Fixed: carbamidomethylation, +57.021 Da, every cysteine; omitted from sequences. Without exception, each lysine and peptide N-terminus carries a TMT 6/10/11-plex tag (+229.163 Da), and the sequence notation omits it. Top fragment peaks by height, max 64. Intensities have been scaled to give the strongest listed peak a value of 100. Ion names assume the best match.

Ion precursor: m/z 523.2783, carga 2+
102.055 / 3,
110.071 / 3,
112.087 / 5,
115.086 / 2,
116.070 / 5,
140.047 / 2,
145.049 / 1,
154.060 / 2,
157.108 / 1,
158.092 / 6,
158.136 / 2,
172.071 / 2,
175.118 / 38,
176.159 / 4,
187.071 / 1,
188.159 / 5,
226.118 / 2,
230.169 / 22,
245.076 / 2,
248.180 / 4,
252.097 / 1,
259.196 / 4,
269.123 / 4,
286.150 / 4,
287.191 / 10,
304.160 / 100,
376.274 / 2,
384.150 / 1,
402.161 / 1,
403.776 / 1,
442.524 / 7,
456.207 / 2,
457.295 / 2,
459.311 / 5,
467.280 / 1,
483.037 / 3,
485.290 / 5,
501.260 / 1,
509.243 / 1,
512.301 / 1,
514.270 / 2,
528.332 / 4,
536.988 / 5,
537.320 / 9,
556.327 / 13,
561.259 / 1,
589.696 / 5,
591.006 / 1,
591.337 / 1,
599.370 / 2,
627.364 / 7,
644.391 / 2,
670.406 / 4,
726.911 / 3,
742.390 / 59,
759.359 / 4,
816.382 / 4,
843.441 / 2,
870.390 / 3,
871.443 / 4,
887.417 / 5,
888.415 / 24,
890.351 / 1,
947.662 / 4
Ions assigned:
102.06  Imm-E
112.09  Imm-R-NH3
157.11  y1-H2O
158.09  y1-NH3
175.12  y1
187.07  internal-AD
230.17  intact tag
245.08  internal-DE
259.20  a1
286.15  y2-H2O
287.19  b1
304.16  y2
402.16  y3-NH3
456.21  internal-PTAAD
457.30  a3
467.28  b3-H2O
485.29  b3
514.27  parent-H2O^2+
528.33  a4
556.33  b4
561.26  y5
599.37  a5
627.36  b5
742.39  b6
759.36  y7
Top hit: GPTAADER (confidence 0.99)
Modified residues: only the fixed ones | Chemical formula: C40[13C]4H73N12[15N]O16 | Precursor mass error: +1.7 ppm | Intensity explained: 69% | Neutral mass: 1044.542 Da | Order not fixed by the main ion series: P2-T3

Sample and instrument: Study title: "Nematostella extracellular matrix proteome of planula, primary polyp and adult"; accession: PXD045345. The sample comes from Nematostella vectensis. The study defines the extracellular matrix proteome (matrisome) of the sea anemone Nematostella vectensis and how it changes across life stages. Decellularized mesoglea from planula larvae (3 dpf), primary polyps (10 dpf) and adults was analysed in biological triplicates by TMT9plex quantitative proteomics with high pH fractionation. Recorded for this sample: material: decellularized mesoglea (extracellular matrix). Digestion: trypsin. The mass spectrometer was Q Exactive.